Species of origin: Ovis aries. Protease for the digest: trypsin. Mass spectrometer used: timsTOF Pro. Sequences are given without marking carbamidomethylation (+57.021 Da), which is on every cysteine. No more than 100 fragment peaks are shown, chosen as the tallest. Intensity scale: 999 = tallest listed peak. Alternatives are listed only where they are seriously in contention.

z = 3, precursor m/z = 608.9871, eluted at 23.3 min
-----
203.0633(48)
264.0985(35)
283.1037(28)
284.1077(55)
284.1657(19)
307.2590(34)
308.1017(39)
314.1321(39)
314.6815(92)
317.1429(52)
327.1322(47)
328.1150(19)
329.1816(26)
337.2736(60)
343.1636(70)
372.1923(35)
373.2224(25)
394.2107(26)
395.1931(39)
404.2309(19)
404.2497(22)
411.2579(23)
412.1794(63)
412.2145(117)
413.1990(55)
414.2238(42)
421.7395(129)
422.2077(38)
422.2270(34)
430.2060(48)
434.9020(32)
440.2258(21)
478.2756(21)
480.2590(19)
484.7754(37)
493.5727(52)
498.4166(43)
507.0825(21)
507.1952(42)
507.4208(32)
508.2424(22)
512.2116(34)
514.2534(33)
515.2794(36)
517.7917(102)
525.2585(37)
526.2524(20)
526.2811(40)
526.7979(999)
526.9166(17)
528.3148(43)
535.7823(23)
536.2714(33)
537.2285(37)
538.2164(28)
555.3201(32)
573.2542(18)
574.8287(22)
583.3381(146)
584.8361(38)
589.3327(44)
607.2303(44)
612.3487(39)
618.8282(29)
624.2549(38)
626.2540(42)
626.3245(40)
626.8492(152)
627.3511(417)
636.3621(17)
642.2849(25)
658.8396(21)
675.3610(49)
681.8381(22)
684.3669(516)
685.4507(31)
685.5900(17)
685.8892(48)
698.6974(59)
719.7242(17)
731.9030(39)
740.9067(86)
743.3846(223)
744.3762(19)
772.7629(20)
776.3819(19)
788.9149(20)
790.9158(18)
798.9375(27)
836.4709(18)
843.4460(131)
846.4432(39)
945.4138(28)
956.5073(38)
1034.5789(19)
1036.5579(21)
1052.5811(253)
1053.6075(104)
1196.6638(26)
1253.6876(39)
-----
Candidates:
* ETNLDSLPLVDTHSKR, high, 99%
Modifications: none | Monoisotopic mass: 1823.9377 Da | Precursor error: +0.9 ppm | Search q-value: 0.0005 | Order not shown by the fragments: E1-N3, L9-V10, T12-R16
Annotation:
mz,ion
314.6815,y5^2
317.1429,a3
327.1322,b3-H2O
328.1150,b3-NH3
329.1816,int(TNL)
343.1636,int(NLD)
372.1923,y6^2
373.2224,y3-NH3
411.2579,int(SLPL)
478.2756,y8^2
517.7917,y9-H2O^2
526.7979,y9^2
573.2542,b5
574.8287,y10-NH3^2
583.3381,y10^2
626.8492,y11^2
642.2849,b6-H2O
675.3610,y12-H2O^2
684.3669,y12^2
731.9030,y13-H2O^2
740.9067,y13^2
743.3846,y6
788.9149,y14-H2O^2
1034.5789,y9-H2O
1052.5811,y9